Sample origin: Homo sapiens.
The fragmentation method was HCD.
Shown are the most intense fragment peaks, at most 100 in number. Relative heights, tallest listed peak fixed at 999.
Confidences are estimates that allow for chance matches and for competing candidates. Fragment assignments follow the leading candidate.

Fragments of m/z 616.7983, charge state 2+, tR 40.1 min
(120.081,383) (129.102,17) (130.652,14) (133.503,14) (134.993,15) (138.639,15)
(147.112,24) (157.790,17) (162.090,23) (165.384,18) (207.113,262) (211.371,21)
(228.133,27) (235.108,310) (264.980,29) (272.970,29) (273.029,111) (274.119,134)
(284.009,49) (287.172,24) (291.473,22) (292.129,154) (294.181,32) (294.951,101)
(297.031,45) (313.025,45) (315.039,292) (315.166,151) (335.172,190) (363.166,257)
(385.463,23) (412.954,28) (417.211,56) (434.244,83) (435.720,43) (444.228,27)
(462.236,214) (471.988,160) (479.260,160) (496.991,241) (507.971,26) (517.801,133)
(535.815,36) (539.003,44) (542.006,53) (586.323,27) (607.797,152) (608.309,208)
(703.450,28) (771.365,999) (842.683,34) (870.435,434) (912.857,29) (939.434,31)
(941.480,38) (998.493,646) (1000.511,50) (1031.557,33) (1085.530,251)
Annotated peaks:
120.081 → imm F
129.102 → y1-H2O
147.112 → y1
207.113 → a2
228.133 → int GAV
235.108 → b2
274.119 → b3-H2O
292.129 → b3
294.181 → y2
315.166 → int SGAV
335.172 → a4
363.166 → b4
435.720 → y7++
444.228 → b5-H2O
462.236 → b5
479.260 → y4
607.797 → p-H2O++
608.309 → y5
771.365 → y6
870.435 → y7
939.434 → b9
941.480 → y8
998.493 → y9
1085.530 → y10
Plausible peptides:
1. FSGAVYEGQFK [99%]
Modified residues: none
Chemical formula: C58H81N13O17
Error: -4.3 ppm
Cleavages seen: 9 of 10
Protein: MORN repeat-containing protein 2 (MORN2, Q502X0)
Location: 10-20